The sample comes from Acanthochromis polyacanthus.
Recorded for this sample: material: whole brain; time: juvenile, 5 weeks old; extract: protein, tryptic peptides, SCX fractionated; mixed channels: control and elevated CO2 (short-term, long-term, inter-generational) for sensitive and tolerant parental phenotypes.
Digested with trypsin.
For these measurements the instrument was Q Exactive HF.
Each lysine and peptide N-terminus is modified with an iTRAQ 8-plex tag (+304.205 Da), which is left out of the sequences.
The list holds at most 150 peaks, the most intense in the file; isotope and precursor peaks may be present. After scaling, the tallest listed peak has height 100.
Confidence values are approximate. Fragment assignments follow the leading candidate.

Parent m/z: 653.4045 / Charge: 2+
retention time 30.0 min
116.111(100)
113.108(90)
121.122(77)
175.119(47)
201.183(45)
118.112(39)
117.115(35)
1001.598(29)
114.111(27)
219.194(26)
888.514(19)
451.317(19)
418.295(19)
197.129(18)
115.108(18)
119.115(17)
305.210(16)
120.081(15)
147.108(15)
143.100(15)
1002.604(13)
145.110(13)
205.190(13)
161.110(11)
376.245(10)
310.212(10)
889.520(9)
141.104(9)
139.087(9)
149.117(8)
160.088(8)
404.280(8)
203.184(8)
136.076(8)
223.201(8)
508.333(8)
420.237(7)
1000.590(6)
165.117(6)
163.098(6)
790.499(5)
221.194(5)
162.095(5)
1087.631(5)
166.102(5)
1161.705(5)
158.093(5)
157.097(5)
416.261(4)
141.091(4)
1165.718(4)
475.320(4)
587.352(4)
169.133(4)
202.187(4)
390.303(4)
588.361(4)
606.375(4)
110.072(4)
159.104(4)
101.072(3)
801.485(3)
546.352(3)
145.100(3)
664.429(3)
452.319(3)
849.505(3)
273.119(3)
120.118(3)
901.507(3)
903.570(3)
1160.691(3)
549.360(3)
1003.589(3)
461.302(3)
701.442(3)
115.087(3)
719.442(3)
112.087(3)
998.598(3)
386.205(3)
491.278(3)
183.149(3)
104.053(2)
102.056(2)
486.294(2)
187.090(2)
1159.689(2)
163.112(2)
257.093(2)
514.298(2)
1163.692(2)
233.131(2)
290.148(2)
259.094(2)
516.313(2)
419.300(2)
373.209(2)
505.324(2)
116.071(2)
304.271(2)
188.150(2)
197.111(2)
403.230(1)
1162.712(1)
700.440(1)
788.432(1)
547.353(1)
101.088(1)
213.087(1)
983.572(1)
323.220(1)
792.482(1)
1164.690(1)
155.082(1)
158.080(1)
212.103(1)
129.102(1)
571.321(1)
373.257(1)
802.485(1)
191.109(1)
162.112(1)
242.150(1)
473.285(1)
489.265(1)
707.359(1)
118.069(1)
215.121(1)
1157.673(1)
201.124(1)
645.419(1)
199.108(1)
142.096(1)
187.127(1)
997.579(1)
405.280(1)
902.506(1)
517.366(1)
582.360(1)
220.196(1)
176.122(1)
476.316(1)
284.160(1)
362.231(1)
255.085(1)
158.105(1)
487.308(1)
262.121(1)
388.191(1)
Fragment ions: y1 +R (175.12); y2 +D (290.15); y3 +L (403.23); y4 +I (516.31); y5 +A (587.35); y6 +I (700.44); y7 +T (801.49); y8 +S (888.51); b1 +I (418.30); b2 +S (505.32); b3 +T (606.38); b5 +IA (790.50); b6 +I (903.57); y1-17 (158.09); y2-17 (273.12); y3-17 (386.21); b4-18 (701.44); a1 (390.30); int STIA (373.21); imm(R-17) (112.09); tag reporter (113.11); tag reporter (114.11); tag reporter (115.11); tag reporter (116.11); tag reporter (117.12); tag reporter (118.11); tag reporter (119.12); tag reporter (120.12); tag reporter (121.12); y1 M+1 (176.12); b1 M+1 (419.30); y7 M+1 (802.49); y8 M+1 (889.52)
Likeliest peptide: ISTIAILDR (0.99)
Modifications: only the fixed ones
Monoisotopic mass: 1304.7971 Da
Share of listed intensity explained: 50%
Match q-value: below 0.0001
Source protein: Cadherin 2, type 1, N-cadherin (neuronal) (A0A3Q1G9Q5)
Residues: 564-572
Protein's organism: Acanthochromis polyacanthus
Measured neutral mass: 1304.794 Da
Residues whose order the peaks leave open: none